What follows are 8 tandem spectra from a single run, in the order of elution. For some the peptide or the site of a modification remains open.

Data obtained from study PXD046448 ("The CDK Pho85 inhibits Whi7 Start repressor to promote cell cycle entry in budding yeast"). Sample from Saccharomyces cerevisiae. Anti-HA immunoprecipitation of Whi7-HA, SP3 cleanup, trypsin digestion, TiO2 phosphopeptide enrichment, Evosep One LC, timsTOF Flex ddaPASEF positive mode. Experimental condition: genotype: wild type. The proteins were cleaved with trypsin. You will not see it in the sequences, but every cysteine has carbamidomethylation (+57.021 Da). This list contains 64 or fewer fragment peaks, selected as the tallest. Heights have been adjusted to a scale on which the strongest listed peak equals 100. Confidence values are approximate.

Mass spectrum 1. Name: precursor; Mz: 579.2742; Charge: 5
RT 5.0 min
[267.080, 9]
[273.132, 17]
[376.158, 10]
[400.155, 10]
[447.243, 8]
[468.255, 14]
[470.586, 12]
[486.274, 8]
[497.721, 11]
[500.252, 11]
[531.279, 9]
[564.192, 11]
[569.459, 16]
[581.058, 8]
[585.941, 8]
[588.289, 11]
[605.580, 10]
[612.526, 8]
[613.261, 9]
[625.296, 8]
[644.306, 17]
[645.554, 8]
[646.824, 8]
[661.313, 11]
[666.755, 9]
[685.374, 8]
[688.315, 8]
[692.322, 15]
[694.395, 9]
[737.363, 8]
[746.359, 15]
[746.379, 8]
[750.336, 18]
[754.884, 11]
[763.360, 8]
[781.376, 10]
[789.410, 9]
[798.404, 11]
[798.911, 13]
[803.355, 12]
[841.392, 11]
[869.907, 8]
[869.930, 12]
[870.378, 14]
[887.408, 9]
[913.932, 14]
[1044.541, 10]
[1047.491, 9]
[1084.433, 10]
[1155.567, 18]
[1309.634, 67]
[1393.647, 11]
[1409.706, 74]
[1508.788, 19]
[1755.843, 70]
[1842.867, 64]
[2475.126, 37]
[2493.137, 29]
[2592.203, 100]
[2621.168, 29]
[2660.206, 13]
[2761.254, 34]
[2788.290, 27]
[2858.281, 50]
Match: N[+0.9840]WVERNSYSCSVVHEGLHNHHTTK [tentative]; else NWVERN[+0.9840]SYSCSVVHEGLHNHHTTK [doubtful]
The peaks do not settle the modification site.
Peak assignments (top candidate):
1409.706 y12
1755.843 y15
1842.867 y16
2475.126 y21-NH3
1508.788 y13
1155.567 y10-H2O
870.378 b7-NH3
468.255 y4-H2O
798.911 y14(2+) 13C
754.884 y13(2+)
798.404 y14(2+)
1044.541 y9
789.410 y14-H2O(2+)
887.408 b7
646.824 y11-H2O(2+)
737.363 y6
746.379 y13-NH3(2+)
486.274 y4
585.941 y15(3+)
869.907 y15-NH3(2+)

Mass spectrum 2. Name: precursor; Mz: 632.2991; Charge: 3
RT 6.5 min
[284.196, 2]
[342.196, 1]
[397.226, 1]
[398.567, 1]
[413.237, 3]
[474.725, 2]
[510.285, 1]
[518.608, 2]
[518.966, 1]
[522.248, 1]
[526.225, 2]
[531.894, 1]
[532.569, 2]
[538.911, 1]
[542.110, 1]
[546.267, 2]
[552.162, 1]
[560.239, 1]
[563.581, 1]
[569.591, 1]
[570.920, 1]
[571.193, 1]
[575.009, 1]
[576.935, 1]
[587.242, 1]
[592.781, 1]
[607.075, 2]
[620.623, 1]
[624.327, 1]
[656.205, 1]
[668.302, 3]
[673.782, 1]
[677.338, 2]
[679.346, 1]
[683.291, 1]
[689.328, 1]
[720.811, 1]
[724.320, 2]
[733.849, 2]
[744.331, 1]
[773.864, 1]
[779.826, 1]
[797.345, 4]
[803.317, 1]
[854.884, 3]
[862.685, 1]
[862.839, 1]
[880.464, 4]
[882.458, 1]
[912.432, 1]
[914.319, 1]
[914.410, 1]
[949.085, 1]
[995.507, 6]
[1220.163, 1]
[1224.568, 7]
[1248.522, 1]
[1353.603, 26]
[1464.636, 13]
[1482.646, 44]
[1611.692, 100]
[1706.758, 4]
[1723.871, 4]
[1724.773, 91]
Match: AVIEEENDDSVREFSR [confident]
Calculated monoisotopic mass: 1893.8704 Da | Error: +2.6 ppm | Intensity explained: 83% | Bonds covered: 9 of 15 | Organism: Saccharomyces cerevisiae
Peak assignments:
1611.692 y13
1724.773 y14
1482.646 y12
1353.603 y11
1464.636 y12-H2O
1224.568 y10
995.507 y8
1706.758 y14-H2O
797.345 y13-H2O(2+)
880.464 y7
413.237 b4
668.302 y11-H2O(2+)
284.196 b3
677.338 y5-NH3
397.226 y6(2+)
912.432 y15(2+)

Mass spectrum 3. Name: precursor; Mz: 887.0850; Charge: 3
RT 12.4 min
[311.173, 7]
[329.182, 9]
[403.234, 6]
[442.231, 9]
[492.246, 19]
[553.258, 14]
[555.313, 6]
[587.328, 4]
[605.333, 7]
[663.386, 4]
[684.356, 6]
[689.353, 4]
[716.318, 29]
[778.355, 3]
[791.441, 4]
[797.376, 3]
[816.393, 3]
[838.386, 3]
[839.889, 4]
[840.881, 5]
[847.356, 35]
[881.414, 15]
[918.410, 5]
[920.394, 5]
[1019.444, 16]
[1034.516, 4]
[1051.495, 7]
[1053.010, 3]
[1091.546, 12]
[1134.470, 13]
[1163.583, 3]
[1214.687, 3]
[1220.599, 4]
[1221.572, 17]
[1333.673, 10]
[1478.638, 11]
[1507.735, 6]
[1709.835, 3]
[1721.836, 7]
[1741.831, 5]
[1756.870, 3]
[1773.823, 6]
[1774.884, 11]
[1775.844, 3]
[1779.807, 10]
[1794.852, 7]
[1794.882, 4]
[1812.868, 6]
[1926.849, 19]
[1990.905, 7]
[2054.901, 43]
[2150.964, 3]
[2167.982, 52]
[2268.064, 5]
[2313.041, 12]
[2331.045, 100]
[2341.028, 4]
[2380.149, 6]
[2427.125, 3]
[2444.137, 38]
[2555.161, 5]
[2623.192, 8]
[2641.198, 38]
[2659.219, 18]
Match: none found

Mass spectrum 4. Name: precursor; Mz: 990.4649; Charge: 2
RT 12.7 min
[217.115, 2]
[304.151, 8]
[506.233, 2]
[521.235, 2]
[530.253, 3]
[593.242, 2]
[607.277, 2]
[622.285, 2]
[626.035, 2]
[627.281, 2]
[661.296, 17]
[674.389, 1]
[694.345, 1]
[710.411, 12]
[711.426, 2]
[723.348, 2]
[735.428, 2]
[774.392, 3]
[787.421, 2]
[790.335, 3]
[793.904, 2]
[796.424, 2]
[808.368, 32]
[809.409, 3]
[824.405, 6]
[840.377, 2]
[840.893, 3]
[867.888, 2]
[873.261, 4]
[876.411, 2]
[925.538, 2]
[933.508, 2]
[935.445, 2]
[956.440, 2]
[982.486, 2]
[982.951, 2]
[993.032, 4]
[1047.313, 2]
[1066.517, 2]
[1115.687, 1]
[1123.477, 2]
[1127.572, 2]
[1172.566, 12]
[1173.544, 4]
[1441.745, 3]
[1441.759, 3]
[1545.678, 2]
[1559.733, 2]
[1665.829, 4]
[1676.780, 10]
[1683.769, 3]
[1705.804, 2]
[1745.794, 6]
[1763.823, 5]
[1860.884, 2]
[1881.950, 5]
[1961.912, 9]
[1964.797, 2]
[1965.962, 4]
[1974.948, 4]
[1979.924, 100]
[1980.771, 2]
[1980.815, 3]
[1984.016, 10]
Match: SKNAEMFPSPT[+79.9663]PPLVSPT [tentative]; else SKNAEMFPS[+79.9663]PTPPLVSPT [doubtful]
The peaks do not settle the modification site.
Organism: Saccharomyces cerevisiae
Peak assignments (top candidate):
1979.924 p
808.368 b7
661.296 b6
1172.566 y11
710.411 y7
1676.780 b15
304.151 y3
1745.794 b16-H2O
1763.823 b16
1665.829 b16-H3PO4
530.253 b5
1860.884 b17
217.115 y2

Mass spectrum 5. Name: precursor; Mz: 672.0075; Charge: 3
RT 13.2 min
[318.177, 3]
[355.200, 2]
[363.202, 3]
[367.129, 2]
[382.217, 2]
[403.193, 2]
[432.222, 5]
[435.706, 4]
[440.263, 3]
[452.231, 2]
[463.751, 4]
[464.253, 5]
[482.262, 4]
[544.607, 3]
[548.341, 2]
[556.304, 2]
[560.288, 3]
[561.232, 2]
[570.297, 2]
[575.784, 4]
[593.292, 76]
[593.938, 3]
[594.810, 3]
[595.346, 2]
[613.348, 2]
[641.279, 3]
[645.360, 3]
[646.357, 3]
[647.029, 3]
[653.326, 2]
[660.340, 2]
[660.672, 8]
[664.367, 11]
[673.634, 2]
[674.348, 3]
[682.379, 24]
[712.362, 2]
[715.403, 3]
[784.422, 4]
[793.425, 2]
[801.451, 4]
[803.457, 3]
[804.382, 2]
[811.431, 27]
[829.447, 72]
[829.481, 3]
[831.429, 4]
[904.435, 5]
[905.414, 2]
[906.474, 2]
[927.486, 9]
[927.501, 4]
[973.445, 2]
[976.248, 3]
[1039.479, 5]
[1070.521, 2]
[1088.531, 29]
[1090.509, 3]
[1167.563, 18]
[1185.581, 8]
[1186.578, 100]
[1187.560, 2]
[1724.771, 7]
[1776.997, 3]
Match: SSLPPLYAPAVY[+79.9663]ELTLIS [doubtful]; else SSLPPLYAPAVYELT[+79.9663]LIS [doubtful]
The peaks do not settle the modification site.
Peak assignments (top candidate):
829.447 b8
1088.531 y9
811.431 b8-H2O
1167.563 y10-H2O
1185.581 y10
464.253 b5-H2O
801.451 a8
482.262 b5
1070.521 y9-H2O
595.346 b6

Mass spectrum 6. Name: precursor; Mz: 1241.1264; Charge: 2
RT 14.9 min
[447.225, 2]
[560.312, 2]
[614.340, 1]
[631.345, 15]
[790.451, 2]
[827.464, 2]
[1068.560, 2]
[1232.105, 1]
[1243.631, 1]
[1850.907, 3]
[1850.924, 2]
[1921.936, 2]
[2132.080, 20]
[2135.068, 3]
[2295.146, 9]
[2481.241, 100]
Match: SVYPLAPVCGDTTGSSVTLGCLVK [fairly confident]
Calculated monoisotopic mass: 2480.2291 Da | Error: +3.7 ppm | Intensity explained: 94% | Bonds covered: 7 of 23
Peak assignments:
2481.241 p
2132.080 y21
631.345 b6
2295.146 y22
1850.907 y18
1921.936 y19
560.312 b5
827.464 b8
790.451 y7
447.225 b4

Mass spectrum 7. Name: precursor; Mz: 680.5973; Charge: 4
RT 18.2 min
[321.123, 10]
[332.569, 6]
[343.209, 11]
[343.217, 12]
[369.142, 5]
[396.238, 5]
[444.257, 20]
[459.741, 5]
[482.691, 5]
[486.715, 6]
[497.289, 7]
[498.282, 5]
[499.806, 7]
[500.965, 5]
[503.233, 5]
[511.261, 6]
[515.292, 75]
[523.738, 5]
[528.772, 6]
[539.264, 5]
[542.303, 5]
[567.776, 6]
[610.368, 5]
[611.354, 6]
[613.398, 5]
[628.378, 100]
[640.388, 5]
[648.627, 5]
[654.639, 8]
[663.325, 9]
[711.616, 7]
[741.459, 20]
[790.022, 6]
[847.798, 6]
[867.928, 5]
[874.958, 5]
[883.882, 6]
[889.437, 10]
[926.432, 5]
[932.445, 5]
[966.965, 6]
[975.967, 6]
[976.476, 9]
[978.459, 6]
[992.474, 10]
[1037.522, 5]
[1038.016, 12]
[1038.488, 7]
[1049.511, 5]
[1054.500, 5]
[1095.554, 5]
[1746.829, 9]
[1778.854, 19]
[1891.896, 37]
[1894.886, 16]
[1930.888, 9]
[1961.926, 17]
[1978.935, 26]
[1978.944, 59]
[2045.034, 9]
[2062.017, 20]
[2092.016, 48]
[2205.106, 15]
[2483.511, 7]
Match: VLTINELISPNLDTESNSLLATPAR, carrying a calcium ion in place of two protons (+37.947 Da) at an undetermined site [tentative]
Peak assignments:
628.378 y6
515.292 y5
2092.016 b19
1891.896 b17
1978.935 b18
444.257 y4
741.459 y7
2205.106 b20
343.209 y3
497.289 y5-H2O
611.354 y6-NH3
610.368 y6-H2O

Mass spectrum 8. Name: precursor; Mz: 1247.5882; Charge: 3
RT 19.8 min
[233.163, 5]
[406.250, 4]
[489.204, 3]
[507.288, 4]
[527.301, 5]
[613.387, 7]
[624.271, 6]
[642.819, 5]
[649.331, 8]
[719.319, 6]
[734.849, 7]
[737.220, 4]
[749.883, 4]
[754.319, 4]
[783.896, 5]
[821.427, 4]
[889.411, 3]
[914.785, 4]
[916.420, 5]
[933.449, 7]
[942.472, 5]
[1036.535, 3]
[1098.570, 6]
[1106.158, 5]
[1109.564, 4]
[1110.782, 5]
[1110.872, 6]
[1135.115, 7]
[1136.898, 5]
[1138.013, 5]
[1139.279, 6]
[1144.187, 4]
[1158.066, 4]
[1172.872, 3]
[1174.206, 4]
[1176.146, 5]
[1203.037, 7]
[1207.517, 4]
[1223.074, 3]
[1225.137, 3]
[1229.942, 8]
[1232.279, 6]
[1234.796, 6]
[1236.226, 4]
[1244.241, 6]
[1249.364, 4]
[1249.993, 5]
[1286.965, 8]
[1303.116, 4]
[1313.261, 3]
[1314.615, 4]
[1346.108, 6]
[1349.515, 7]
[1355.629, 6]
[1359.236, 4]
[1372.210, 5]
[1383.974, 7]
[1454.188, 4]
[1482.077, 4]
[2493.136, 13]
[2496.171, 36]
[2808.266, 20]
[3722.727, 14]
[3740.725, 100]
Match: none found